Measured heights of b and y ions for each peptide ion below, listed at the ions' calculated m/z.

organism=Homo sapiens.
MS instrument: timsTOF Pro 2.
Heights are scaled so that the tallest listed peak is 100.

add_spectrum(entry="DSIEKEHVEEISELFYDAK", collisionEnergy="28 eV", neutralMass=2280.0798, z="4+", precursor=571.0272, peak_list=[(316.1503, 18, "b3"), (322.1579, 35, "y5++"), (333.1768, 22, "y3"), (378.7000, 34, "y6++"), (445.1929, 33, "b4"), (496.2402, 18, "y4"), (573.2878, 19, "b5"), (598.7751, 29, "b10++"), (643.3086, 100, "y5"), (655.3171, 88, "b11++"), (698.8332, 26, "b12++"), (702.3304, 24, "b6"), (756.3926, 15, "y6"), (763.3545, 24, "b13++"), (819.8965, 14, "b14++"), (839.3893, 24, "b7"), (885.4352, 21, "y7"), (938.4578, 23, "b8"), (1083.5337, 16, "y18++")])

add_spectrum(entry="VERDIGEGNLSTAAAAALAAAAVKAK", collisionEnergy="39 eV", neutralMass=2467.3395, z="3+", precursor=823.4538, peak_list=[(346.2449, 21, "y3"), (445.3133, 21, "y4"), (457.2951, 29, "y10++"), (516.3504, 17, "y5"), (528.3322, 33, "y12++"), (542.2751, 22, "b10++"), (563.8508, 44, "y13++"), (585.7911, 25, "b11++"), (587.3875, 23, "y6"), (599.3693, 36, "y14++"), (613.3304, 20, "b5"), (649.8932, 24, "y15++"), (658.4246, 31, "y7"), (670.3519, 35, "b6"), (671.8335, 30, "b13++"), (693.4092, 58, "y16++"), (707.3521, 34, "b14++"), (729.4617, 50, "y8"), (742.8706, 100, "b15++"), (749.9512, 36, "y17++"), (778.3892, 32, "b16++"), (799.3945, 13, "b7"), (813.9077, 29, "b17++"), (842.5458, 44, "y9"), (905.9683, 21, "b19++"), (913.5829, 34, "y10"), (970.4589, 33, "b9"), (977.0054, 17, "b21++"), (984.6201, 19, "y11"), (1055.6571, 25, "y12"), (1083.5430, 17, "b10"), (1126.6942, 26, "y13"), (1170.5750, 7, "b11"), (1197.7314, 7, "y14"), (1271.6227, 20, "b12"), (1298.7791, 5, "y15")])

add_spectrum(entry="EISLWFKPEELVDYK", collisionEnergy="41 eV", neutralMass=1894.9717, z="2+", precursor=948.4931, peak_list=[(310.1761, 97, "y2"), (330.1660, 86, "b3"), (425.2031, 58, "y3"), (443.2500, 69, "b4"), (524.2715, 81, "y4"), (629.3293, 100, "b5"), (766.3981, 47, "y6"), (776.3978, 91, "b6"), (904.4927, 34, "b7"), (992.4935, 52, "y8"), (1120.5885, 40, "y9"), (1267.6569, 42, "y10"), (1453.7362, 53, "y11"), (1471.7832, 51, "b12"), (1586.8101, 30, "b13")])

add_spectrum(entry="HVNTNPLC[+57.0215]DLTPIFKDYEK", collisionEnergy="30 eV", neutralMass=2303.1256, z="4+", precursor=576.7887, peak_list=[(237.1346, 27, "b2"), (276.1554, 23, "y2"), (283.6377, 27, "b5++"), (332.1641, 42, "b6++"), (351.1775, 35, "b3"), (415.2082, 42, "y6++"), (452.2252, 25, "b4"), (520.2766, 35, "y8++"), (526.2349, 19, "b9++"), (554.2457, 31, "y4"), (566.2681, 96, "b5"), (663.3209, 32, "b6"), (682.3406, 27, "y5"), (684.8559, 46, "y11++"), (764.8712, 100, "y12++"), (776.4050, 19, "b7"), (829.4091, 25, "y6"), (869.9396, 17, "y14++"), (942.4931, 12, "y7"), (1039.5459, 66, "y8"), (1140.5935, 22, "y9"), (1253.6776, 11, "y10")])

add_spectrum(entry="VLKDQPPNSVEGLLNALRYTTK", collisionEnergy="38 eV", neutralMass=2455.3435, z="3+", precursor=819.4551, peak_list=[(213.1598, 68, "b2"), (341.2547, 38, "b3"), (349.2082, 31, "y3"), (426.7505, 56, "y7++"), (456.2816, 43, "b4"), (490.2640, 64, "b9++"), (512.2715, 48, "y4"), (540.3140, 47, "y9++"), (584.3402, 100, "b5"), (625.3668, 38, "y11++"), (632.8303, 53, "b12++"), (668.3726, 39, "y5"), (681.3930, 22, "b6"), (689.3723, 50, "b13++"), (689.8881, 41, "y12++"), (739.4223, 24, "y13++"), (745.9143, 35, "b14++"), (781.4567, 46, "y6"), (802.9358, 29, "b15++"), (838.4543, 39, "b16++"), (839.9598, 36, "y15++"), (852.4938, 27, "y7"), (888.4861, 77, "y16++"), (892.4887, 43, "b8"), (894.9963, 31, "b17++"), (937.0125, 64, "y17++"), (966.5367, 22, "y8"), (973.0469, 46, "b18++"), (979.5208, 29, "b9"), (1001.0418, 68, "y18++"), (1058.5553, 57, "y19++"), (1078.5891, 28, "b10"), (1079.6207, 29, "y9"), (1105.1024, 44, "b20++"), (1122.6028, 33, "y20++"), (1155.6262, 29, "b21++"), (1179.1448, 44, "y21++"), (1207.6317, 26, "b11"), (1249.7263, 5, "y11"), (1264.6532, 22, "b12"), (1377.7373, 16, "b13"), (1378.7689, 33, "y12")])

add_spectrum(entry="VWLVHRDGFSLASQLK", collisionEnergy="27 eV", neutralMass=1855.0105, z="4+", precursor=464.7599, peak_list=[(286.1550, 88, "b2"), (399.2391, 55, "b3"), (475.2875, 64, "y4"), (482.2616, 97, "b8++"), (546.3246, 83, "y5"), (555.7958, 100, "b9++"), (599.3118, 50, "b10++"), (635.3664, 43, "b5"), (659.4086, 43, "y6"), (679.8624, 60, "y12++"), (729.3966, 48, "y13++"), (906.4944, 79, "b7")])

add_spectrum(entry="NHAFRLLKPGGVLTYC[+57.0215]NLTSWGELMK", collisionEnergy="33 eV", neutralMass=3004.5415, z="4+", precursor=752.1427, peak_list=[(196.1223, 6, "y3++"), (476.2339, 68, "y8++"), (567.8302, 78, "b10++"), (577.3014, 40, "y5"), (669.8127, 75, "y11++"), (739.3998, 81, "b6"), (752.9410, 6, "b14++"), (763.3807, 60, "y6"), (834.4727, 89, "b15++"), (850.4128, 100, "y7"), (914.4880, 57, "b16++"), (951.4604, 38, "y8"), (971.5095, 85, "b17++"), (1028.0515, 59, "b18++"), (1064.5444, 41, "y9"), (1122.0913, 62, "b20++"), (1134.6531, 52, "b10"), (1178.5874, 26, "y10")])

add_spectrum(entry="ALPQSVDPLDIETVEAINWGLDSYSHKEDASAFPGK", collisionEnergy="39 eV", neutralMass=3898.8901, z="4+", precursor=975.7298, peak_list=[(301.1870, 44, "y3"), (497.2718, 47, "b5"), (596.3402, 65, "b6"), (637.3122, 76, "y12++"), (677.3617, 100, "y7"), (792.3887, 75, "y8"), (904.9261, 6, "y17++"), (997.9658, 47, "y18++"), (1054.9872, 71, "y19++"), (1111.5293, 44, "y20++"), (1147.0479, 42, "y21++"), (1211.5691, 49, "y22++")])